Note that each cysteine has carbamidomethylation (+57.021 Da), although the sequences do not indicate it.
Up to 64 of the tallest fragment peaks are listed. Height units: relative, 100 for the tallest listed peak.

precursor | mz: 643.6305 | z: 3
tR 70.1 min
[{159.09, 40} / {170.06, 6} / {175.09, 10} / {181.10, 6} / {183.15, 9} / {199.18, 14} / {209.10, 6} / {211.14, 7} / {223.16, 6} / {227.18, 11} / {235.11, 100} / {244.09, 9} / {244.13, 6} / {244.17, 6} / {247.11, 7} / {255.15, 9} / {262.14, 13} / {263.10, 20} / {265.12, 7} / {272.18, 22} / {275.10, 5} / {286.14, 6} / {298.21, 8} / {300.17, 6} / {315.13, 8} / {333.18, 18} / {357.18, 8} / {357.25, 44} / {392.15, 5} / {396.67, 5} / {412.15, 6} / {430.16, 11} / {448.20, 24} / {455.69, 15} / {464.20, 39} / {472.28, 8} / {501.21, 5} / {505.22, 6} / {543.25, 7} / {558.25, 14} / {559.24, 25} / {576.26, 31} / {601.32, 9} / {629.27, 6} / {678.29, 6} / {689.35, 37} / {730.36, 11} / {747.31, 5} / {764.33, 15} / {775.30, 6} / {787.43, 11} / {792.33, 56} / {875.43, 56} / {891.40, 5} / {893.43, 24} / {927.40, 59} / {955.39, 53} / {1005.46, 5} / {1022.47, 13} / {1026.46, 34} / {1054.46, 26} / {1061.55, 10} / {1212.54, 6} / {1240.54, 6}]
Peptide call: YQDRDNYVWIQDADK
Est. probability: 0.99
Modifications: none
Chemical formula: C85H121N23O29
Monoisotopic mass: 1927.8701 Da
Mass error: -0.2 ppm
Bond coverage: 9 of 14
Neutral mass: 1927.870 Da
Peak assignments: W immonium = 159.09; y2-H2O+ = 244.13; y2+ = 262.14; b2-NH3+ = 275.10; int(QDA) = 315.13; y3+ = 333.18; int(IQD) = 357.18; b6++ = 396.67; int(QDAD) = 430.16; y4+ = 448.20; int(DRDN) = 501.21; y5-H2O+ = 558.25; y5-NH3+ = 559.24; y5+ = 576.26; b5+ = 678.29; y6+ = 689.35; a6+ = 764.33; b6-NH3+ = 775.30; b6+ = 792.33; y7+ = 875.43; a7+ = 927.40; b7+ = 955.39; a8+ = 1026.46; b8+ = 1054.46; a9+ = 1212.54; b9+ = 1240.54

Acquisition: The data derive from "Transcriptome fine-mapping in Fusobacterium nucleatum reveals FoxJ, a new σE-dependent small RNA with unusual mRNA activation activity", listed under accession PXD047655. The sample derives from Fusobacterium nucleatum subsp. nucleatum ATCC 23726. Experimental condition: strain: ATCC 23726; material: cells; genome: NZ_CP028109.1. For digestion, trypsin was used. Spectra were acquired by HCD fragmentation; the instrument was Orbitrap Fusion.